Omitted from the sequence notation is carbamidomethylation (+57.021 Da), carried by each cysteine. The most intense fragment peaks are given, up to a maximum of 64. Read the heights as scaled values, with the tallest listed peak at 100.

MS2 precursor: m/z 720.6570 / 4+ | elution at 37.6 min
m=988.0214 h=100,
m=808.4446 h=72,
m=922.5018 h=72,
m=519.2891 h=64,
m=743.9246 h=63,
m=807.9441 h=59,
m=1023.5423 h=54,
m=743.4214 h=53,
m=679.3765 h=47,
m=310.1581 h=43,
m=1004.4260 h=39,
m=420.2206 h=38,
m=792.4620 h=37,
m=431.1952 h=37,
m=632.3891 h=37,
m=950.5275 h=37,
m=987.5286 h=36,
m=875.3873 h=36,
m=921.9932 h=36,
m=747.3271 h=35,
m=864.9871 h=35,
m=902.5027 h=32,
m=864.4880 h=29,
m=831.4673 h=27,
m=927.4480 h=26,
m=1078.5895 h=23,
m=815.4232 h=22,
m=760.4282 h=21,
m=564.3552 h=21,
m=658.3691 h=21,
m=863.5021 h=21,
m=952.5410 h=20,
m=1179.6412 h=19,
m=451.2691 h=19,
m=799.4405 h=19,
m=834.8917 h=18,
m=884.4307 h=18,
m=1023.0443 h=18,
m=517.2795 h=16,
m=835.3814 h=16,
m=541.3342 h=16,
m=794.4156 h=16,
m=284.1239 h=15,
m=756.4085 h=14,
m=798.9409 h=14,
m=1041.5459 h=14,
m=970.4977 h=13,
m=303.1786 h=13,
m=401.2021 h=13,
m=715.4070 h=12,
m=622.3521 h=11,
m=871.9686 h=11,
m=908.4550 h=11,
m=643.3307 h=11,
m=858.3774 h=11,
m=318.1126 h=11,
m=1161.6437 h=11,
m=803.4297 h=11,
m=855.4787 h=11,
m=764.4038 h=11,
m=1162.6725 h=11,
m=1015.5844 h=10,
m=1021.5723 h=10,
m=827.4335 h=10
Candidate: LLSQVPDKAPIIAK(bio)TGASALDIYLR - 0.85 or something else - 0.15
PTMs: biotinylation on K14 | Theoretical neutral mass: 2878.5990 Da | Observed mass: 2878.599 Da | Stretches of unproven order: L1-V5, P6-A9, P10-I11, I12-K14, Y23-L24
Peaks accounted for: 451.2691 [y3] | 564.3552 [y4] | 679.3765 [y5] | 792.4620 [y6] | 863.5021 [y7] | 950.5275 [y8] | 1021.5723 [y9] | 1078.5895 [y10] | 1179.6412 [y11] | 541.3342 [b5] | 952.5410 [b9] | 1162.6725 [b11] | 902.5027 [b24³⁺] | 1161.6437 [y11-H2O] | 794.4156 [y13-NH3²⁺] | 864.4880 [b8-NH3] | 622.3521 [internal-PDKAPI]

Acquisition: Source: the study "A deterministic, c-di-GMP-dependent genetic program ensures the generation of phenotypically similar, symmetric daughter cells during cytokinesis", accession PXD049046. Species: Myxococcus xanthus. Sample conditions: material: cells; treatment: biotin 100 µM and cephalexin 35 µg/ml; time: 4 h; medium: 1% CTT liquid medium; extract: streptavidin enrichment of biotinylated proteins, on-bead tryptic digest. The proteins were cleaved with trypsin. Instrument and fragmentation method: Orbitrap Exploris 480, HCD.